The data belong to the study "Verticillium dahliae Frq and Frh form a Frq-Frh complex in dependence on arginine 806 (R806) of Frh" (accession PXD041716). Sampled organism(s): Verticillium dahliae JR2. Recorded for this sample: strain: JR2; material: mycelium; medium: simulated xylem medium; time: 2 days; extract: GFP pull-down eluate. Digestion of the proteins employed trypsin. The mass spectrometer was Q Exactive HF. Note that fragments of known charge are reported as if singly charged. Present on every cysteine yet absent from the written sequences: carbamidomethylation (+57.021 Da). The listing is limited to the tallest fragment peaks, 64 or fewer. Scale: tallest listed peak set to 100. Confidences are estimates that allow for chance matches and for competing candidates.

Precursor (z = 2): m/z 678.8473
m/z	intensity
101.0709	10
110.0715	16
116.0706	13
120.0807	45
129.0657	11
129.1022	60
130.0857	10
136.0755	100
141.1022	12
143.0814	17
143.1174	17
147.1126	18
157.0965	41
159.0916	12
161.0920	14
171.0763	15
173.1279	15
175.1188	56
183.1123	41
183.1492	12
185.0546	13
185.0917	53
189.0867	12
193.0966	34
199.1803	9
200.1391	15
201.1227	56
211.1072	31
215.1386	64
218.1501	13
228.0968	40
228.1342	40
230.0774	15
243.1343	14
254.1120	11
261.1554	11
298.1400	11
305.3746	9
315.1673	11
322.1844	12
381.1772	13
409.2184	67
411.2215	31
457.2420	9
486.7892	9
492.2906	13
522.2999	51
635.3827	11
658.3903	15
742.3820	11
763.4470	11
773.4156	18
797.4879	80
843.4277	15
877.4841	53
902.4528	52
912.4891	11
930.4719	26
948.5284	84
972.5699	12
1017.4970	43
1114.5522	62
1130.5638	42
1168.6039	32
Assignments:
| m/z | ion |
|---|---|
| 120.08 | imm. F |
| 136.08 | imm. Y |
| 175.12 | y1 |
| 215.14 | a2 |
| 243.13 | b2 |
| 492.29 | y4 |
| 742.38 | y6 |
| 843.43 | y7 |
| 930.47 | y8 |
| 1017.50 | y9 |
| 1114.55 | y10 |
Putative peptide: ELPSSTSYFGLR
Chance of being right: 90%
Calculated monoisotopic mass: 1355.6721 Da
Backbone bonds with an ion: 7 of 11
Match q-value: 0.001
Precursor neutral mass: 1355.680 Da
Stretches of unproven order: E1-L2, S7-Y8, F9-L11